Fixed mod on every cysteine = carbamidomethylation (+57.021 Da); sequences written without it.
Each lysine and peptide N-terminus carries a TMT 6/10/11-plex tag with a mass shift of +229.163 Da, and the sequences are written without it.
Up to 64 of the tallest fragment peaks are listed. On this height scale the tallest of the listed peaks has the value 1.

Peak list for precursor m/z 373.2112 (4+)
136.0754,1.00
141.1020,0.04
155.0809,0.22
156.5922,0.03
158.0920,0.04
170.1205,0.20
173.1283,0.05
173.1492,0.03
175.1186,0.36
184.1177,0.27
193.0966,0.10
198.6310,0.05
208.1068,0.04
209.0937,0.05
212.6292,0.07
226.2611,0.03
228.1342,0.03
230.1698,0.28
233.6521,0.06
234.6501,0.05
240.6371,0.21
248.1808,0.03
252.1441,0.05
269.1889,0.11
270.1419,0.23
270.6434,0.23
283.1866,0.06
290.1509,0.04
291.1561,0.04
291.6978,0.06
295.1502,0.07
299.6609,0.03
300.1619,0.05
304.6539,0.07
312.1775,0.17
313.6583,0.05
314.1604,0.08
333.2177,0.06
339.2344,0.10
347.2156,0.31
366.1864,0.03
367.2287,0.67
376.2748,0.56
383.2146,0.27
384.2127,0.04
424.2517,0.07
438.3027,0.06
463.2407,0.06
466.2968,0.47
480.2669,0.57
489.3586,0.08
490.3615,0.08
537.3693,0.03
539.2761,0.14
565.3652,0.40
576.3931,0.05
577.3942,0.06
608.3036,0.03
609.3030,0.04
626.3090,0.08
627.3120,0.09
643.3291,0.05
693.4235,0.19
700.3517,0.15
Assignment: HVVQPGYPAHR
Estimated probability: 0.99
Not ruled out: nothing close
Error: +0.3 ppm | Bond coverage: 10 of 10 | From protein: Dephospho-CoA kinase domain-containing protein (DCAKD, Q8WVC6) | Protein positions: 37-47 | Taxon: Homo sapiens | Stretches of unproven order: none
Peak assignments: {"175.1186": "y1", "312.1775": "y2", "156.5922": "y2(2+)", "383.2146": "y3", "480.2669": "y4", "240.6371": "y4(2+)", "643.3291": "y5", "700.3517": "y6", "367.2287": "b1", "184.1177": "b1(2+)", "466.2968": "b2", "233.6521": "b2(2+)", "565.3652": "b3", "283.1866": "b3(2+)", "693.4235": "b4", "347.2156": "b4(2+)", "424.2517": "b6(2+)", "158.0920": "y1-NH3", "295.1502": "y2-NH3", "366.1864": "y3-NH3", "626.3090": "y5-NH3", "313.6583": "y5-NH3(2+)", "339.2344": "a1", "438.3027": "a2", "537.3693": "a3", "155.0809": "int PG", "228.1342": "int VQ", "136.0754": "immonium Y", "230.1698": "tag ion"}

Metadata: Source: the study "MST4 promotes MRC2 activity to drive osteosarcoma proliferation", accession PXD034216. Origin (species): Homo sapiens. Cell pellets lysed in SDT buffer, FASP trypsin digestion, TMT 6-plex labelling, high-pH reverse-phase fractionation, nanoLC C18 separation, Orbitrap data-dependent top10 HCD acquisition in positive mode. Recorded for this sample: strain: SaOS-2; material: osteosarcoma cells; tmt mix: MST4 overexpression and empty vector control, three replicates each. Proteolytic enzyme: trypsin. The peptide ions were fragmented by HCD; the mass spectrometer was Orbitrap Fusion.